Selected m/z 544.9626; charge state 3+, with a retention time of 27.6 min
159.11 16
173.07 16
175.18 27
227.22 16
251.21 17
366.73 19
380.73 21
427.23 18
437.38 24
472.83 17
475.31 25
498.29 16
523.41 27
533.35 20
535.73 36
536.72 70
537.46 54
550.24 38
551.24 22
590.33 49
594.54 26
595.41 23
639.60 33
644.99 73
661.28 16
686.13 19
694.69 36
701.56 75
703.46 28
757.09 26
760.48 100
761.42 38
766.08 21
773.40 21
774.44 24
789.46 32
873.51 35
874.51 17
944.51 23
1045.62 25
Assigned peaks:
m/z 475.31: y4
m/z 590.33: y5 +D
m/z 703.46: y6 +I
m/z 760.48: y7 +G
m/z 944.51: y9 +AL
m/z 472.83: y9^2+
m/z 1045.62: y10 +T
m/z 523.41: y10^2+
m/z 639.60: y12^2+ +TM
m/z 380.73: b8^2+ or y7^2+
m/z 437.38: b9^2+ or y8^2+
m/z 873.51: y8 or b9
m/z 761.42: y7 iso1
Peptide: GGLQTMTALGIDTARK, 99%
Modified residues: none
Mass error: -0.3 ppm
Share of listed intensity explained: 36%
Backbone bonds with an ion: 7 of 15
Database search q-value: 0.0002

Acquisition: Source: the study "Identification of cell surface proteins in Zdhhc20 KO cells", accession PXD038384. Sample: Mus musculus. Experimental condition: material: pancreatic cancer cells; genotype: wild type (parental); extract: cell surface biotinylation enrichment. The protease used was trypsin. Spectra were recorded on Orbitrap Fusion Lumos using HCD fragmentation. Expect fragment mass errors of up to 0.5 m/z.